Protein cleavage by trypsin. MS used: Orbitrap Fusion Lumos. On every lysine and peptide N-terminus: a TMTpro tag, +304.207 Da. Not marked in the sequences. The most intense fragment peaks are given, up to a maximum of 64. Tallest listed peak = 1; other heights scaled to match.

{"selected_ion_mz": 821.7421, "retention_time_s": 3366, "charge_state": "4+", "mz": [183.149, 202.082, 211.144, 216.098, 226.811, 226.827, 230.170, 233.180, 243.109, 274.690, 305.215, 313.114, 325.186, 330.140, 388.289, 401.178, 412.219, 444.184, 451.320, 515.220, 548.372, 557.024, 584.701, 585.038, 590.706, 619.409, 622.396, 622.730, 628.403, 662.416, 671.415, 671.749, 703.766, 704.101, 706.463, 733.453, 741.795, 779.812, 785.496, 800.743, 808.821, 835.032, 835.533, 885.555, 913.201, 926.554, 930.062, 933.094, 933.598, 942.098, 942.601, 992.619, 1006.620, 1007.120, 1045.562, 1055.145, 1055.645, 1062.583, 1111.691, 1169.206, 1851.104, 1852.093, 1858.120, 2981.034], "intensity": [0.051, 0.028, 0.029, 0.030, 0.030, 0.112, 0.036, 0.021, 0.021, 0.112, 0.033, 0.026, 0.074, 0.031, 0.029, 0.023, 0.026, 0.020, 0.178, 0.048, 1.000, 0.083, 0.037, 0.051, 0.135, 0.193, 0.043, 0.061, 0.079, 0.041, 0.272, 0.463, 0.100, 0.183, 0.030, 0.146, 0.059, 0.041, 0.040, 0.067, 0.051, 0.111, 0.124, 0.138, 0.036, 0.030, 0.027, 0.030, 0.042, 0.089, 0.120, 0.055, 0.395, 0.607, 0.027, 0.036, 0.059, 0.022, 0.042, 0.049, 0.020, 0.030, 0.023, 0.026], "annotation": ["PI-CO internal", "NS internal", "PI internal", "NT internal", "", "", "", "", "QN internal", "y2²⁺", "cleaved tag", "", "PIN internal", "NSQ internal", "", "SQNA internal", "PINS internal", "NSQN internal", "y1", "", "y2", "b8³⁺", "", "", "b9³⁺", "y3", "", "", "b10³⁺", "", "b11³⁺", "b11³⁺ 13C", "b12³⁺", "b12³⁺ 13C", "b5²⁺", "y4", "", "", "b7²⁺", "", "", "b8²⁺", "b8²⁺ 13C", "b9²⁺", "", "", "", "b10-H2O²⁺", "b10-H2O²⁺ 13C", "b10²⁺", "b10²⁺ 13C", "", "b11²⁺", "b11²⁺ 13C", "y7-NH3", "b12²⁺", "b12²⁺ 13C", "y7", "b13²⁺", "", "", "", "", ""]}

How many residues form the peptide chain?
20 residues long.

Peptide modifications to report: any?
No reportable modification.

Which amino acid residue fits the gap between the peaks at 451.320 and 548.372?
A gap of 97.052 fits proline (P), residue mass 97.053.

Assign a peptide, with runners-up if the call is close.
  KGKANTGVTLEPINSQNAPK (0.99)

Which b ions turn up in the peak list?
b5, b7, b8, b9, b10, b11, b12 and b13.

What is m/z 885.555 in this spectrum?
The peak at m/z 885.555 comes from b9²⁺, that is, the first 9 residues (KGKANTGVT), charge 2+.

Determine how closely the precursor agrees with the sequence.
The deviation from the calculated m/z of 821.7424 is -0.4 ppm.

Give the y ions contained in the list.
y1, y2, y3, y4 and y7.